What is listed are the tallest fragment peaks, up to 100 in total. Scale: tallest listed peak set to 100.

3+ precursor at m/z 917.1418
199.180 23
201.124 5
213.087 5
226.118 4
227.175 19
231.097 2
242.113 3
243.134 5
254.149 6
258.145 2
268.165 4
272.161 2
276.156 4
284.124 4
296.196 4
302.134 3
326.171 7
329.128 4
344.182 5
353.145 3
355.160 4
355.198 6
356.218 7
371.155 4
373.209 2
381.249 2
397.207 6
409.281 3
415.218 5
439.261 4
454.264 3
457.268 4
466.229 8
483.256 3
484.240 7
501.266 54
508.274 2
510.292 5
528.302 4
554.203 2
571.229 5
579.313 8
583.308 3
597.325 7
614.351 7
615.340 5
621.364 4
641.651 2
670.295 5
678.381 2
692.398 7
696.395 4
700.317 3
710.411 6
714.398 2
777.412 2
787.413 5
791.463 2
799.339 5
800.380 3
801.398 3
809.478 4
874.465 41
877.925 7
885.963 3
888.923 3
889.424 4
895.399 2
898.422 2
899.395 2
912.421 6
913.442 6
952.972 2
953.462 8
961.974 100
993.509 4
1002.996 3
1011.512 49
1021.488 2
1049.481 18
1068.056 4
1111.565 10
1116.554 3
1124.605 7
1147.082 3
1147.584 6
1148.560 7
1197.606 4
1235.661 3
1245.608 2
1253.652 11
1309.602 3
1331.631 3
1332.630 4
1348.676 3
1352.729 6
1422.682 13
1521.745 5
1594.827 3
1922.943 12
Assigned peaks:
mz,ion
276.156,y2
501.266,y4
614.351,y5
777.412,y6
874.465,y7
1011.512,y8
1124.605,y9
1253.652,y10
1352.729,y11
1594.827,y13
877.925,y14²⁺
913.442,y15²⁺
1922.943,y16
961.974,y16²⁺
1068.056,y18²⁺
1111.565,y19²⁺
1147.082,y20²⁺
1197.606,y21²⁺
227.175,b2
356.218,b3
457.268,b4
528.302,b5
615.340,b6
258.145,y2-H2O
483.256,y4-H2O
484.240,y4-NH3
993.509,y8-H2O
952.972,y16-H2O²⁺
953.462,y16-NH3²⁺
1002.996,y17-NH3²⁺
439.261,b4-H2O
510.292,b5-H2O
597.325,b6-H2O
710.411,b7-H2O
809.478,b8-H2O
199.180,a2
201.124,int. SI
213.087,int. ET-H2O
226.118,int. PQ
231.097,int. ET
243.134,int. LE
254.149,int. ASI-H2O
268.165,int. VPA
272.161,int. ASI
284.124,int. ETA-H2O
302.134,int. ETA
326.171,int. LET-H2O
329.128,int. PAC(cam)
344.182,int. LET
355.160,int. PQE
373.209,int. TASI
381.249,int. IVPA
415.218,int. LETA
571.229,int. PAC(cam)NQ
670.295,int. PAC(cam)NQV
1147.584,y20²⁺ M+1
Peptide candidates:
1) LLETASIVPAC(cam)NQVELHPYLPQEK (confidence 0.99)
Calculated monoisotopic mass: 2748.4157 Da | Error: -4.4 ppm | Matched intensity: 75% | Bond coverage: 18 of 23 | Organism: Nematostella vectensis | Order not fixed by the main ion series: I7-V8, N12-Q13, P21-Q22, E23-K24

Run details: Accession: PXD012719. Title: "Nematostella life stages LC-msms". The sample comes from Nematostella vectensis. The peptides come from proteins digested with trypsin. Acquired on Q Exactive with HCD.